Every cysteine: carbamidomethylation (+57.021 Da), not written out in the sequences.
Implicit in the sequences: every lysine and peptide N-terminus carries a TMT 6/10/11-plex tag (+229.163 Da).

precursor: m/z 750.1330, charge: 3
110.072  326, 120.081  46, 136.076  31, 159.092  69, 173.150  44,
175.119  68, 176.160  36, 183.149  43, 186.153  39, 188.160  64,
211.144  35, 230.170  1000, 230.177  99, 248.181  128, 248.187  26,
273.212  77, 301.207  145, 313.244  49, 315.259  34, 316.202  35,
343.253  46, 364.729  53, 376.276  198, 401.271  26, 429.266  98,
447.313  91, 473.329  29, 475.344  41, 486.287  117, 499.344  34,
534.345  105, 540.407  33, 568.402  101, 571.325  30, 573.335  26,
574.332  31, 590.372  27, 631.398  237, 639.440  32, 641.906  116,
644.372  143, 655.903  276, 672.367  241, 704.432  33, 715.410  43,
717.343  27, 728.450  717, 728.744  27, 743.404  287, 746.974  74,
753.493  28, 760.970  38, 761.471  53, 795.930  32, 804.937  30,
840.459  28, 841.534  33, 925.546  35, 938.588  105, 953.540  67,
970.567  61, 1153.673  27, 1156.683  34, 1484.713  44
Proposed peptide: AQGWAPLKPLPPSAK (prob. 0.99)
Calculated monoisotopic mass: 2247.3712 Da | Precursor error: +2.7 ppm | Bonds covered: 14 of 14 | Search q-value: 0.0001 | From protein: Copine-1 (CPNE1, Q99829) | Protein's organism: Homo sapiens | Order taken from the database: none
Peak identities: y1 +K = 376.276 | y2 +A = 447.313 | y3 +S = 534.345 | y4 +P = 631.398 | y4^2 = 316.202 | y5 +P = 728.450 | y5^2 = 364.729 | y6 +L = 841.534 | y7 +P = 938.588 | y10^2 +PLK = 753.493 | b1 +A = 301.207 | b2 +Q = 429.266 | b3 +G = 486.287 | b4 +W = 672.367 | b5 +A = 743.404 | b6 +P = 840.459 | b7 +L = 953.540 | b8^2 +K = 655.903 | b9^2 +P = 704.432 | b10^2 +L = 760.970 | a1 = 273.212 | a2 = 401.271 | a4 = 644.372 | a5 = 715.410 | a7 = 925.546 | int(PL-28) = 183.149 | int(PL) = 211.144 | int(PLK) = 568.402 | int(APLK) = 639.440 | imm W = 159.092 | intact tag = 230.170 | b10^2 isotope = 761.471

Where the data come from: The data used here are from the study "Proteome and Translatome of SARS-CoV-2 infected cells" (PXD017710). Organism: Homo sapiens. Experimental condition: run type: fraction series; material: cells; fraction: 8. The peptides result from digestion with trypsin. Measured on Q Exactive HF (HCD).